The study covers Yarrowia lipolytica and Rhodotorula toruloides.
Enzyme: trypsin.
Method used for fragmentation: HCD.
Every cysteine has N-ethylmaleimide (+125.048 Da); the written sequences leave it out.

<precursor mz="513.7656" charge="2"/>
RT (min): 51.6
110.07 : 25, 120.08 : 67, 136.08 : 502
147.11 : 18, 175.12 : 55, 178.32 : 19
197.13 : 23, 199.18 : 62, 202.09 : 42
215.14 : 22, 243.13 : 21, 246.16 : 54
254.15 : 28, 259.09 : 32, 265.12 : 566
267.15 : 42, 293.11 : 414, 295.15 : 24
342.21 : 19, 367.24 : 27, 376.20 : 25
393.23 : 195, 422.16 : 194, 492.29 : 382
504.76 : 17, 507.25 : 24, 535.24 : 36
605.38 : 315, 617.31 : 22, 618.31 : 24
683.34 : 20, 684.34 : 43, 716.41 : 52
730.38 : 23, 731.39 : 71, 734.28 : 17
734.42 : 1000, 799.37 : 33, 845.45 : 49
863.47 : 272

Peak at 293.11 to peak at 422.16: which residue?
A residue mass of 129.04, that of glutamate (E), matches the observed gap of 129.05.

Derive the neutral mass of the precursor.
1025.517 Da = 2 × (m/z − 1.00728).

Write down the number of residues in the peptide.
Length: 8 residues.

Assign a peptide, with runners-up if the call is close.
YEEIVFAR
Reliability: 0.99

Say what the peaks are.
y6	734.42
a2	265.12
immonium Y	136.08
b2	293.11
y4	492.29
y5	605.38
y7	863.47
y3	393.23
b3	422.16
immonium F	120.08
y1	175.12
y2	246.16
y6-18	716.41
y7-18	845.45
b4	535.24
internal EE	259.09
y3-17	376.20
a4	507.25
internal EI-28	215.14
internal EI	243.13
internal EIV	342.21
precursor-18^2+	504.76